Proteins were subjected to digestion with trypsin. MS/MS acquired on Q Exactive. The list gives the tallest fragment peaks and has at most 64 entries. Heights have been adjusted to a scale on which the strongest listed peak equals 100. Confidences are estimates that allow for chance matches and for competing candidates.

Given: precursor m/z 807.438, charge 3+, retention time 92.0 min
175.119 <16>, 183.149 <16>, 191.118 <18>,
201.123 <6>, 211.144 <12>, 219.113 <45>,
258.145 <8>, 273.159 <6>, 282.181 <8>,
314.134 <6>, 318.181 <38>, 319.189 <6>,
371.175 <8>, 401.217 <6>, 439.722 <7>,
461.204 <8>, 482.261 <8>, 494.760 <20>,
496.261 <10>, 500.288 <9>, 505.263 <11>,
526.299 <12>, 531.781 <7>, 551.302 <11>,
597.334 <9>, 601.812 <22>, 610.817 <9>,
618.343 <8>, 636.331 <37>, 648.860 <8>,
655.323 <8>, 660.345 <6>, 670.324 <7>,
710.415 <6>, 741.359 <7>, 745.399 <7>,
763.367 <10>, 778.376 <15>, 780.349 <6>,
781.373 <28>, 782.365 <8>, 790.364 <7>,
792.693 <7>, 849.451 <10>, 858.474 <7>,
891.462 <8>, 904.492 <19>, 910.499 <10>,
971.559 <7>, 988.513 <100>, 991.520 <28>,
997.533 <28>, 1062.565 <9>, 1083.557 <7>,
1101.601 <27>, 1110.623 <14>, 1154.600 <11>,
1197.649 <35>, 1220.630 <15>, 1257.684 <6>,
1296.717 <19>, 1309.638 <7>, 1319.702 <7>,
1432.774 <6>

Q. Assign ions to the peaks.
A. 183.149 [internal-PL-28], 211.144 [internal-PL], 258.145 [internal-TGV], 282.181 [internal-PLA], 371.175 [internal-PLC(cam)], 439.722 [b9^2], 494.760 [y9^2], 496.261 [b10^2], 505.263 [y5], 531.781 [b11^2], 551.302 [y10^2], 601.812 [b13-18^2], 610.817 [b13^2], 618.343 [y6], 660.345 [b14^2], 670.324 [internal-PLC(cam)LGE], 763.367 [b8-18], 778.376 [y7], 781.373 [b8], 891.462 [y8], 988.513 [y9], 991.520 [b10], 1062.565 [b11], 1101.601 [y10], 1220.630 [b13], 1257.684 [y12], 1319.702 [b14], 1432.774 [b15]

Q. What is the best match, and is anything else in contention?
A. VGHTGTLDPLATGVLPLC(cam)LGEATK
ID confidence: good, 90%

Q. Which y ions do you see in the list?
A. y5, y6, y7, y8, y9, y10 and y12.

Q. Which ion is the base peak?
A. At m/z 988.513: y9, corresponding to the last 9 residues (PLCLGEATK), charge 1+.

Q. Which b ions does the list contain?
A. b8, b9, b10, b11, b13, b14 and b15.

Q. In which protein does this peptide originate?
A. tRNA pseudouridine synthase B (truB, Q1DAM3), residues 31 to 54.